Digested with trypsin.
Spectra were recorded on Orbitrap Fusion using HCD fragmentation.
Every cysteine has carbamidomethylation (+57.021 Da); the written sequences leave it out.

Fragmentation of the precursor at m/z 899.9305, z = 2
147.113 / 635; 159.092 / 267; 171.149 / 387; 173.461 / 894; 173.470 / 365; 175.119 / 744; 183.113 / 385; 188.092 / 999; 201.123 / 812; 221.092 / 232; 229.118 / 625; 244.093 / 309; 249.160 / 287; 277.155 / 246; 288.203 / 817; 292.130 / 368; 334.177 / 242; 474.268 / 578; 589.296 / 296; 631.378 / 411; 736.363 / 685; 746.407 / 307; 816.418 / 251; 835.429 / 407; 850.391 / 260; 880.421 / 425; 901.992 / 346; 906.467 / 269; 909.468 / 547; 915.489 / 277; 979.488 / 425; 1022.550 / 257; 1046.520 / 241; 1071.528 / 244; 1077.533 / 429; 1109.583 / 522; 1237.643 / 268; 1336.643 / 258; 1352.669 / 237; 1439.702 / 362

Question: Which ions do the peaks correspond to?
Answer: 147.113 y1; 631.378 y6; 746.407 y7; 909.468 y8; 1022.550 y9; 1109.583 y10; 1237.643 y11; 1352.669 y12; 1439.702 y13; 229.118 b2; 201.123 a2

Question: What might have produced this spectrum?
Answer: EVMSDQSLYDGNTLVK
Assignment confidence: firm, 99%
Also possible: n/a

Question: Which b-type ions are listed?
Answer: b2.